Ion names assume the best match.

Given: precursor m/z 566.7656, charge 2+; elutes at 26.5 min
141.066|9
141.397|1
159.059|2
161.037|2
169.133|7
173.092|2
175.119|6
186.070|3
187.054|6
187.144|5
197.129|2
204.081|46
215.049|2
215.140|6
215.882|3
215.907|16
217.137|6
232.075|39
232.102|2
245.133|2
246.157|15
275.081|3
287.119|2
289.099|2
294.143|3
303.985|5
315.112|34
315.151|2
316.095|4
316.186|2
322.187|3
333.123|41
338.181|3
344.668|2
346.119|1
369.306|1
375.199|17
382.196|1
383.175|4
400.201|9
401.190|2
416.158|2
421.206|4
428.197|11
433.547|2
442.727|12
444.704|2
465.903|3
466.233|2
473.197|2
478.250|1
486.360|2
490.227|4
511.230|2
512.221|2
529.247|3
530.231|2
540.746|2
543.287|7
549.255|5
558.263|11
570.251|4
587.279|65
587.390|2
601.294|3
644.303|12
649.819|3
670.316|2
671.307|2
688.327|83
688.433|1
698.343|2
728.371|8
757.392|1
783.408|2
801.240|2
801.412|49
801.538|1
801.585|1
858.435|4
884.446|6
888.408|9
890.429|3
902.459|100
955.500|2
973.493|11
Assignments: 175.119 y1; 217.137 a2; 245.133 b2; 375.199 y3; 444.704 y9++; 543.287 y5; 728.371 y8; 888.408 y9
Suggested sequence: LMC[Carbamidomethyl]GGAPAAER
Confidence: fairly confident
Mass error: +0.1 ppm
Share of listed intensity explained: 7%
Bond coverage: 5 of 10
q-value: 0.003
Neutral mass: 1131.517 Da
Probably mixed in: C[Carbamidomethyl]ATITPDEAR (2+, m/z 567.27): 232.075 b2; 246.157 y2; 333.123 b3; 490.227 y4; 587.279 y5; 688.327 y6; 801.412 y7; 902.459 y8; 973.493 y9

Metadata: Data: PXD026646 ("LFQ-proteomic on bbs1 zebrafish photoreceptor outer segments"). Sample origin: Danio rerio. The sample: material: photoreceptor outer segments (retina); genotype: bbs1 knockout; time: adult, 5 months; extract: sucrose gradient enriched outer segments. The protein sample was treated with trypsin for digestion. Tandem mass spectra were obtained on Q Exactive HF by means of HCD fragmentation.